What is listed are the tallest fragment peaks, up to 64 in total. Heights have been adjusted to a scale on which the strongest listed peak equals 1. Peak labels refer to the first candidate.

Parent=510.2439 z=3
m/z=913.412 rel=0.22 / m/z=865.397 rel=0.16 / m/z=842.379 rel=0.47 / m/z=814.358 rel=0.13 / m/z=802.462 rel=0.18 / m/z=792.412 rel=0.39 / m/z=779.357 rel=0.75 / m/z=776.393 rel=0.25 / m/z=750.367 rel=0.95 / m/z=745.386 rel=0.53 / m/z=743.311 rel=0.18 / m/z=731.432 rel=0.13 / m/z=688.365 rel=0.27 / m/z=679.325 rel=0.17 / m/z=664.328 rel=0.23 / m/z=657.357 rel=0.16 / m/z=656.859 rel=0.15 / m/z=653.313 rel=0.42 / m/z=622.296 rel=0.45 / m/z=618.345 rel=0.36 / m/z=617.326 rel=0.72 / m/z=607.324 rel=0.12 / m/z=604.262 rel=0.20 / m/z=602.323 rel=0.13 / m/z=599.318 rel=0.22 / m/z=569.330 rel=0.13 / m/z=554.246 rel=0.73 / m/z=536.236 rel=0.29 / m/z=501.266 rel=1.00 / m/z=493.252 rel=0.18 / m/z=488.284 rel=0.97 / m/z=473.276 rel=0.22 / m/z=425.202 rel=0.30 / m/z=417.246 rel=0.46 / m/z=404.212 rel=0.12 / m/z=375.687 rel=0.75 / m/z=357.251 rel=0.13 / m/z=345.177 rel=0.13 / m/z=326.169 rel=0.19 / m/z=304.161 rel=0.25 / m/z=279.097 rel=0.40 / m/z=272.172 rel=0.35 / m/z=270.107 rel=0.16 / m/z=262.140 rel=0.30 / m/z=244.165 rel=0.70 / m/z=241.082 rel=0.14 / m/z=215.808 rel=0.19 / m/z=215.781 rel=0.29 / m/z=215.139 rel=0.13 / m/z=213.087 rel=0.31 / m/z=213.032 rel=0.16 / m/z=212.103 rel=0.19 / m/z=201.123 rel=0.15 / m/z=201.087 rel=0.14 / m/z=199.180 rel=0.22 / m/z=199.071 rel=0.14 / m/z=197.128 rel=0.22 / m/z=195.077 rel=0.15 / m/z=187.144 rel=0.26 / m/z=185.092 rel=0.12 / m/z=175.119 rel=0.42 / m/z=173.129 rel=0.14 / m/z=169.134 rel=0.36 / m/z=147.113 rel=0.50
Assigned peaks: 147.113 y1+, 262.140 y2+, 425.202 y3+, 554.246 y4+, 653.313 y5+, 750.367 y6+, 375.687 y6++, 865.397 y7+, 345.177 b3+, 501.266 b5+, 664.328 b6+, 779.357 b7+, 536.236 y4-H2O+, 473.276 a5+, 326.169 int(PVE), 604.262 int(PVEYD)
ID: KTDGVYDPVEYDK
Posterior probability: 0.99
Lower-ranked matches: nothing close
Mods: none
Chemical formula: C68H101N15O25
Monoisotopic mass: 1527.7093 Da
Error: +0.4 ppm
Backbone bonds with an ion: 9 of 12
Protein's organism: Bos taurus
Neutral mass: 1527.710 Da
Stretches of unproven order: K1-D3, G4-V5
Likely co-fragmented peptide: VGGHAAEYGAEALER (3+, m/z 510.58): 175.119 y1+, 304.161 y2+, 417.246 y3+, 488.284 y4+, 493.252 b6+, 617.326 y5+, 622.296 b7+, 688.365 y6+, 745.386 y7+, 842.379 b9+, 913.412 b10+

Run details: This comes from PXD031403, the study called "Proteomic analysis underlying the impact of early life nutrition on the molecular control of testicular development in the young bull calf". This sample is of Bos taurus origin. Conditions of this sample: material: testes parenchyma. The protein sample was treated with trypsin for digestion. Spectra from Q Exactive, fragmentation method HCD.